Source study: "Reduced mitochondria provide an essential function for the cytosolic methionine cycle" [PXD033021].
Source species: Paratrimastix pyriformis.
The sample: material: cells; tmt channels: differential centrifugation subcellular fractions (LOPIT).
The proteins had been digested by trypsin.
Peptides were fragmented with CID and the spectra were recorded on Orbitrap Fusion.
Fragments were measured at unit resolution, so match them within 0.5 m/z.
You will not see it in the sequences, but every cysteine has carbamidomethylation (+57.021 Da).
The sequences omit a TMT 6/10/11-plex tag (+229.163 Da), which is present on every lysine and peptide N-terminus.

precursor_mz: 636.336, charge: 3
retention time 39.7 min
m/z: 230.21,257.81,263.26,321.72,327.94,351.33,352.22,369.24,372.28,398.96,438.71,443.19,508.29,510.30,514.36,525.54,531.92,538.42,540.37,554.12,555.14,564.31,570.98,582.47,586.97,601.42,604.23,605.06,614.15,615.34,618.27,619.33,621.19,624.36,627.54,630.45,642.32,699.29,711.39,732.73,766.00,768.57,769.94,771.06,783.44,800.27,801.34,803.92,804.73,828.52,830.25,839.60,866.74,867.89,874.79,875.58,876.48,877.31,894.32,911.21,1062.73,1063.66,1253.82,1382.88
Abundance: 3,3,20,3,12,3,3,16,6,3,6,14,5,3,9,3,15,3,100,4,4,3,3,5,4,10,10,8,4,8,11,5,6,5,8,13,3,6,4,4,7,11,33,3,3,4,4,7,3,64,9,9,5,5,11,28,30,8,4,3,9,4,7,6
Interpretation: AAAAQGEPAQEERPPR
How sure: confident, 99%
PTMs: only the fixed ones; Formula: C77[13C]4H132N25[15N]O27; Share of listed intensity explained: 56%; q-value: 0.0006; Protein: Uncharacterized protein (PAPYR_2330, A0ABQ8UQ54); Protein's organism: Paratrimastix pyriformis; Measured neutral mass: 1905.986 Da; Stretches of unproven order: P8-Q10, P14-R16
Assignments: y9++ = 540.37 | b7 = 828.52 | b13++ = 769.94 | y4++ = 263.26 | y3 = 369.24 | b3 = 443.19 | precursor-H2O+++ = 630.45 | y5++ = 327.94 | y14++ = 768.57 | b11-H2O++ = 618.27 | b4 = 514.36 | b11++ = 627.54 | y15++ = 803.92 | b11 = 1253.82 | b2 = 372.28 | b12 = 1382.88 | b6 = 699.29 | y4-NH3 = 508.29 | y3-H2O = 351.33 | y4 = 525.54 | b5 = 642.32 | y6 = 783.44